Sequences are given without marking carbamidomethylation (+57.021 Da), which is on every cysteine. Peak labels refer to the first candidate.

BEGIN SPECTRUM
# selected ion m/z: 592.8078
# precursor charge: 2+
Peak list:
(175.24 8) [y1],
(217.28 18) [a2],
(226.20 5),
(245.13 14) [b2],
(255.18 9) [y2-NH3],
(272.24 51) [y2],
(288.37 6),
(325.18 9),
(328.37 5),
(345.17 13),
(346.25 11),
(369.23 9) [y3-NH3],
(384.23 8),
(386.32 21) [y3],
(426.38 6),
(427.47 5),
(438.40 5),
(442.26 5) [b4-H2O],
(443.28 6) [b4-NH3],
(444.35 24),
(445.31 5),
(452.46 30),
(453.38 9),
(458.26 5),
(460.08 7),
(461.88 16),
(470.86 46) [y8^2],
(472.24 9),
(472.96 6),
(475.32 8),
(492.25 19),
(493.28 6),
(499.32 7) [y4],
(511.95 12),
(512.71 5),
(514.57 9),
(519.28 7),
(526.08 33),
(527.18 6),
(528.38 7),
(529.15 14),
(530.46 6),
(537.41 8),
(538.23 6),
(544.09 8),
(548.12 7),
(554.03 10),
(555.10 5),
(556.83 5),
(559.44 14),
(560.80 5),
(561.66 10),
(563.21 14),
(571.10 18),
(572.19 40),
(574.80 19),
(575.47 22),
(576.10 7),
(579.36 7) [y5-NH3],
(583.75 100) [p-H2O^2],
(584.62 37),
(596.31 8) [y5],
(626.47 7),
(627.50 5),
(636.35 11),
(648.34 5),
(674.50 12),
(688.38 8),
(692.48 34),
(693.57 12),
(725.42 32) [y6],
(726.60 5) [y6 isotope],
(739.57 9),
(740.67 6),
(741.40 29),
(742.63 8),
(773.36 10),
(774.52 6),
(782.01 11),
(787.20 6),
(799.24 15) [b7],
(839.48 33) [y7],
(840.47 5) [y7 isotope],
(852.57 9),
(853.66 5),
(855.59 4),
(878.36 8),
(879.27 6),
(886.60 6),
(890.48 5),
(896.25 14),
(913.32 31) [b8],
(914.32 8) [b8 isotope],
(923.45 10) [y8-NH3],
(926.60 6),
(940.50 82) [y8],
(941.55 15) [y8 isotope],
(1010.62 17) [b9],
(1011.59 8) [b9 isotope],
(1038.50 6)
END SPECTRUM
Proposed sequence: MITNEPINPR, high, 99%
Mods: none | Calculated mass: 1183.6019 Da | Error: -0.8 ppm | Share of listed intensity explained: 42% | Cleavages seen: 8 of 9 | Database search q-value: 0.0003 | Measured neutral mass: 1183.601 Da

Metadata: Species sampled: Oryza sativa. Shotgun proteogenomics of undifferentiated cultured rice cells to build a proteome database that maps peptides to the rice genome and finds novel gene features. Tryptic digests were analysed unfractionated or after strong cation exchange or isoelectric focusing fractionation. Sample details: material: undifferentiated cultured cells; extract: tryptic digest. The sample was digested using trypsin. Data were collected on LTQ Orbitrap. Fragment m/z values are accurate only to about 0.5.